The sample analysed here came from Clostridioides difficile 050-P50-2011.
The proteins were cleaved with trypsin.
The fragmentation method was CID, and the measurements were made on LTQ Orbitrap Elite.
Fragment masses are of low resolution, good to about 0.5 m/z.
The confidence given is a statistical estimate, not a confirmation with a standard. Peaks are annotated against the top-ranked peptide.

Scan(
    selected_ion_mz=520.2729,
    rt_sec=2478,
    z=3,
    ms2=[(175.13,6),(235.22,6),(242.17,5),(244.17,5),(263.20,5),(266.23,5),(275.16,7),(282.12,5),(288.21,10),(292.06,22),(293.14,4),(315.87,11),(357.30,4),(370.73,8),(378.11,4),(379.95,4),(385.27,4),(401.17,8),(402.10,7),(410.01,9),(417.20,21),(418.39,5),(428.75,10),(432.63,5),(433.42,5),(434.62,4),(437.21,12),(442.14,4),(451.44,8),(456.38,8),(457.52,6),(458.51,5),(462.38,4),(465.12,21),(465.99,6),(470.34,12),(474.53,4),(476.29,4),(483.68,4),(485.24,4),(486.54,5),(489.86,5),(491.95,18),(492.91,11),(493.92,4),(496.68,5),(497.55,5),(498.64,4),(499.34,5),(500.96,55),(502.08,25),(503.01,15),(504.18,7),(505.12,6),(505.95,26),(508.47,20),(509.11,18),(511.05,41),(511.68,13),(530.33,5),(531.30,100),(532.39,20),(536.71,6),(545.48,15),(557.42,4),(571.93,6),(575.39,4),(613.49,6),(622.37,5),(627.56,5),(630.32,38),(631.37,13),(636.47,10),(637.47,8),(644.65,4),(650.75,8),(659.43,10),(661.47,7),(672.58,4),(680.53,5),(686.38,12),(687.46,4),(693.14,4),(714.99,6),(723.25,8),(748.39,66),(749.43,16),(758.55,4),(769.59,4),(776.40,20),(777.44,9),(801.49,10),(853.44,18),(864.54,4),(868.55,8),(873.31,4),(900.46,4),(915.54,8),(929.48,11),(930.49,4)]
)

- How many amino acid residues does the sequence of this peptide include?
  The peptide is 13 residues long.

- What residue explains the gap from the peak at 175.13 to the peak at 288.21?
  The match is leucine or isoleucine (L/I): gap 113.08, residue mass 113.08.

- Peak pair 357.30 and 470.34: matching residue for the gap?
  The gap equals 113.04 and corresponds to leucine or isoleucine (L/I), which has a residue mass of 113.08.

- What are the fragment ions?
  175.13: y1 +R | 288.21: y2 +L | 417.20: y3 +E | 531.30: y4 +N | 630.32: y5 +V | 315.87: y5++ | 437.21: y7++ +DQ | 545.48: y9++ +SE | 659.43: y11++ +DL | 242.17: b2 +IK | 357.30: b3 +D | 470.34: b4 +L | 557.42: b5 +S | 686.38: b6 +E | 801.49: b7 +D | 929.48: b8 +Q | 465.12: b8++ | 636.47: b11++ +VNE | 370.73: y6-H2O++ | 505.95: b9-H2O++ | 418.39: y3 M+1 | 532.39: y4 M+1 | 631.37: y5 M+1 | 687.46: b6 M+1 | 930.49: b8 M+1

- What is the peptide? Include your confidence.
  {"IKDLSEDQVNELR": 0.99}

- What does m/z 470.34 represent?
  Identity of m/z 470.34: b4 - the first 4 residues (IKDL), charge 1+.